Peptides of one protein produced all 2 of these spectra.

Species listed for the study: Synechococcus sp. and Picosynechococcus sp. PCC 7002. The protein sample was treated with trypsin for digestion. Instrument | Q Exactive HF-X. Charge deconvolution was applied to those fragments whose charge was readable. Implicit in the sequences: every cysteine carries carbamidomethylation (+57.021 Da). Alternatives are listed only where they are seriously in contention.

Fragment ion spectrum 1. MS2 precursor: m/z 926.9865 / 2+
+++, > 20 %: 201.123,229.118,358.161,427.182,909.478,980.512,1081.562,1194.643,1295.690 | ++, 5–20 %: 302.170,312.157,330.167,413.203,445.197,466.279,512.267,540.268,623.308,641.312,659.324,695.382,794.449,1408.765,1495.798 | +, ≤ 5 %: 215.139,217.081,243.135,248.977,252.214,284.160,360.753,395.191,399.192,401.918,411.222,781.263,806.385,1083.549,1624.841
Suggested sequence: DLESLTLTADVTQYKR
How sure: 0.99
Competing matches: none
Peak annotations: {"y3": 466.279, "y5": 695.382, "y6": 794.449, "y7": 909.478, "y8": 980.512, "y9": 1081.562, "y10": 1194.643, "y11": 1295.690, "y12": 1408.765, "y13": 1495.798, "y14": 1624.841, "b2": 229.118, "b3": 358.161, "b4": 445.197, "b6": 659.324, "b4-H2O": 427.182, "b5-H2O": 540.268, "b6-H2O": 641.312, "a2": 201.123, "a3": 330.167, "int(LT)": 215.139, "int(ES)": 217.081, "int(LE)": 243.135, "int(SLT-H2O)": 284.160, "int(SLT)": 302.170}

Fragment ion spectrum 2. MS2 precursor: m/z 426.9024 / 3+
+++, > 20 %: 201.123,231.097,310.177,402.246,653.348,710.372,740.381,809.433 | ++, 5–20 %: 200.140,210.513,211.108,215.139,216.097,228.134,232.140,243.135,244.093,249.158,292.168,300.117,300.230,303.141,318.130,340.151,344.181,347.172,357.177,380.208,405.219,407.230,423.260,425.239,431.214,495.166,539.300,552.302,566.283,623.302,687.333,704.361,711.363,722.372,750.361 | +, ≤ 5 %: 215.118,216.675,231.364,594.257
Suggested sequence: LNEIVGNHGIGR
How sure: 0.99
Competing matches: none
Peak annotations: {"y2": 232.140, "y4": 402.246, "y5": 539.300, "y6": 653.348, "y7": 710.372, "y8": 809.433, "y8++": 405.219, "b2": 228.134, "b3": 357.177, "b7": 740.381, "y2-NH3": 215.118, "y7-NH3++": 347.172, "b2-NH3": 211.108, "b3-NH3": 340.151, "b5-NH3": 552.302, "b7-H2O": 722.372, "a2": 200.140, "int(EI-CO)": 215.139, "int(NE-CO)": 216.097, "int(EI)": 243.135, "int(NE)": 244.093}

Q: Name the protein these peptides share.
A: Argininosuccinate synthase (argG, B1XN65, Picosynechococcus sp.).

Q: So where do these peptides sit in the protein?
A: LNEIVGNHGIGR (246-257), DLESLTLTADVTQYKR (288-303).

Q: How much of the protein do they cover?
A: Coverage 7% (28/399 residues).